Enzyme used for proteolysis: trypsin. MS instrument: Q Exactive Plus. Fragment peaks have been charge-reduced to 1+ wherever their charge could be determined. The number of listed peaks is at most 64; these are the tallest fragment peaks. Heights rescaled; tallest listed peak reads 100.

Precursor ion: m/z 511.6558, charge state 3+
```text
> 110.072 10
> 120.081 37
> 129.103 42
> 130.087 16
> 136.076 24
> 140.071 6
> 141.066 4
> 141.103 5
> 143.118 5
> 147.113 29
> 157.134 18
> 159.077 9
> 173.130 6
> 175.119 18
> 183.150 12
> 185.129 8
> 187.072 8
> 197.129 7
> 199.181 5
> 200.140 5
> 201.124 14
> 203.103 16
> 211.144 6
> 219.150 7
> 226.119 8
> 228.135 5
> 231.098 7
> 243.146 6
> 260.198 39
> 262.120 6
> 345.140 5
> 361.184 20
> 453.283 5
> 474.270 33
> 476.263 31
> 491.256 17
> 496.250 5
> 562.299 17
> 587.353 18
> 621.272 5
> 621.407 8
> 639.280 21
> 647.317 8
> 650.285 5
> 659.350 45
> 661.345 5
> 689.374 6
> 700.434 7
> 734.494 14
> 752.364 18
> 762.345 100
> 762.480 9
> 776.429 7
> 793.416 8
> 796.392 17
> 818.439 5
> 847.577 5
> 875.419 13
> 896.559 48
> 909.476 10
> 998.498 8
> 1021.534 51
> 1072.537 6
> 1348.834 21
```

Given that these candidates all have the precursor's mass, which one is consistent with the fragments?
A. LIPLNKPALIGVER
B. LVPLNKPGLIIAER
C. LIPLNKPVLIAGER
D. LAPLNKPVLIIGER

Answer: D

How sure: 99%
Annotation: [(175.119, "y1"), (361.184, "y3"), (474.270, "y4"), (587.353, "y5"), (700.434, "y6"), (896.559, "y8"), (1348.834, "y12"), (185.129, "b2"), (157.134, "a2")]